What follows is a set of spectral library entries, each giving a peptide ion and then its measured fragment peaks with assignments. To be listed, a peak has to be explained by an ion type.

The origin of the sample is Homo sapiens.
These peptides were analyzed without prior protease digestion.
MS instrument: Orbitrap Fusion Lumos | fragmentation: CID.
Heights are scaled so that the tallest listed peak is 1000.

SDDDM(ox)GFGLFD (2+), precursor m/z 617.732
	263.103  30 [y_2-18]
	281.113  532 [y_2]
	318.181  98 [int FGL]
	433.119  136 [b_4]
	433.208  33 [y_4-18]
	451.219  691 [y_4]
	562.145  33 [b_5-18]
	580.155  517 [b_5]
	585.733  159 [p-64^2]
	598.285  40 [y_5]
	655.309  542 [y_6]
	766.236  184 [b_7-18]
	784.245  1000 [b_7]
	802.343  142 [y_7]
	841.265  95 [b_8]
	936.340  254 [b_9-18]
	954.351  945 [b_9]
	1014.389  36 [y_9-18]
	1083.405  29 [b_10-18]
	1084.411  30 [b_10-18 isotope]
	1101.420  259 [b_10]
Est. probability: 99%